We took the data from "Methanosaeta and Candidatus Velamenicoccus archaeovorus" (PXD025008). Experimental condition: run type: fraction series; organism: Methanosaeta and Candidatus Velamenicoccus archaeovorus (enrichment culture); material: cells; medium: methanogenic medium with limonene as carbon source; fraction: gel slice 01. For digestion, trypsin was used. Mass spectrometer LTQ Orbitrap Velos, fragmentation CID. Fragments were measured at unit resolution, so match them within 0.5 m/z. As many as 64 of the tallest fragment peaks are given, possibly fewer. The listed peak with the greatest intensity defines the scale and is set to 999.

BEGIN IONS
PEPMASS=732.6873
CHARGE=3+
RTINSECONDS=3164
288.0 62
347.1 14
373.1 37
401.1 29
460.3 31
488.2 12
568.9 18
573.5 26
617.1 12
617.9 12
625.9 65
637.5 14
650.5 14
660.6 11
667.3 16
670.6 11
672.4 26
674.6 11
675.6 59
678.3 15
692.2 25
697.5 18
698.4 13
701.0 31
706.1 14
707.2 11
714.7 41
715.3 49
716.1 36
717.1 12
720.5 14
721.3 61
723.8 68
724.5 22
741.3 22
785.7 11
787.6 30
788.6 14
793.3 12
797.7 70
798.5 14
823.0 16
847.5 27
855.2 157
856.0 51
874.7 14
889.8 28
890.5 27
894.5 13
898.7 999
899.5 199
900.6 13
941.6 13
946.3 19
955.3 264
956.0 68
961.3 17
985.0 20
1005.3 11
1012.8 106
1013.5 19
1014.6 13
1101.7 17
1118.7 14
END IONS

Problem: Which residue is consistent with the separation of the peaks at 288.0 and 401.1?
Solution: Gap 113.1: leucine or isoleucine (L/I), residue mass 113.1.

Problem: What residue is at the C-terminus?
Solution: Lysine, K.

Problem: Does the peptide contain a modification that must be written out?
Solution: No modification to report.

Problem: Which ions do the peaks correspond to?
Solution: [(288.0, "b3"), (373.1, "a4"), (401.1, "b4"), (625.9, "y10 2+"), (797.7, "y13 2+"), (855.2, "y14 2+"), (898.7, "y15 2+"), (955.3, "y16 2+"), (1012.8, "y17 2+")]

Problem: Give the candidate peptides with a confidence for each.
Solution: DGDISDIMVNNKDQVYIEK 99%

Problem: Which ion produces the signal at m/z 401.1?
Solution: m/z 401.1, ion b4, the first 4 residues (DGDI), charge 1+.